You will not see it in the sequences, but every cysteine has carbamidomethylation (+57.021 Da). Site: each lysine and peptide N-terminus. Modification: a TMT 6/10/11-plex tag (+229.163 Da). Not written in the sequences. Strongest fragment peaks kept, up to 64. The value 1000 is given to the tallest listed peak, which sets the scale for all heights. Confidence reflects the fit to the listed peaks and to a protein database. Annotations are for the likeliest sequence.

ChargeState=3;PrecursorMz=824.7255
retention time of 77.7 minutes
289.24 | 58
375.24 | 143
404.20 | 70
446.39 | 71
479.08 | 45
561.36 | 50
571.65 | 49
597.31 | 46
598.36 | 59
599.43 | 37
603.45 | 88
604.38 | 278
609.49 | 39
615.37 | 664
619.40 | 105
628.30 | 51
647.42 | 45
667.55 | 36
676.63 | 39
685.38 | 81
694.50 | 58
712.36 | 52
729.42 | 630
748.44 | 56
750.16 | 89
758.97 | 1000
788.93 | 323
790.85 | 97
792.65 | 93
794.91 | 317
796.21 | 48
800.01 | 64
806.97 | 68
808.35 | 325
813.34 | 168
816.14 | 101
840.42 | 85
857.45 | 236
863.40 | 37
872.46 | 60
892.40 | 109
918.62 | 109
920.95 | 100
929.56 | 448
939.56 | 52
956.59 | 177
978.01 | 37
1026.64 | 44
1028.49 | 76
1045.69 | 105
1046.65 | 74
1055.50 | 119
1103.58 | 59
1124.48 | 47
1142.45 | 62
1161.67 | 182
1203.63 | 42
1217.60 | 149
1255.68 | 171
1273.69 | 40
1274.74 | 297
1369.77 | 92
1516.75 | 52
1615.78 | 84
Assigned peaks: 289.24 (y2) | 404.20 (y3) | 615.37 (y5) | 729.42 (y6) | 857.45 (y7) | 956.59 (y8) | 1103.58 (y9) | 1217.60 (y10) | 609.49 (y10^2) | 790.85 (y13^2) | 647.42 (b4) | 748.44 (b5) | 892.40 (b7) | 1055.50 (b8) | 1142.45 (b9) | 1255.68 (b10) | 628.30 (b10^2) | 1369.77 (b11) | 685.38 (b11^2) | 1516.75 (b12) | 758.97 (b12^2) | 1615.78 (b13) | 808.35 (b13^2) | 872.46 (b14^2) | 929.56 (b15^2) | 978.01 (b16^2) | 597.31 (y5-18) | 598.36 (y5-17) | 712.36 (y6-17) | 840.42 (y7-17) | 939.56 (y8-17) | 1124.48 (b9-18) | 750.16 (b12-18^2) | 619.40 (a4 or b10-18^2)
Potential peptides:
#1 QDSSTGSYSINFVQNPNN[Deamidated]NR: medium, 65%
#2 QDSSTGSYSINFVQNPNNN[Deamidated]R: very low, 25%
#3 QDSSTGSYSINFVQNPN[Deamidated]NNR: very low, 10%
Too few site-determining ions to place the modification firmly.
Organism: Homo sapiens; Neutral mass: 2471.155 Da

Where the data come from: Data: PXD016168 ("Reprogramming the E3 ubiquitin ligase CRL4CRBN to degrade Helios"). The origin of the sample is Homo sapiens. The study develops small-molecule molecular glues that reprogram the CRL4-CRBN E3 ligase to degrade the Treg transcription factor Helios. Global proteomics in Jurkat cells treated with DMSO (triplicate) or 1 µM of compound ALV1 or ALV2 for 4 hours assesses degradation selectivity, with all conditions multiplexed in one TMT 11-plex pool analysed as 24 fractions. The sample: run type: fraction series; strain: Jurkat; material: cells; health: T-cell acute lymphoblastic leukemia cell line; time: 4 hours; tmt channels: vehicle (DMSO) x3, ALV1 1 µM, ALV2 1 µM; fraction: 21. Protease used: trypsin. MS instrument: Orbitrap Fusion Lumos | fragmentation: CID. Low-resolution MS/MS; allow 0.5 m/z on fragment masses.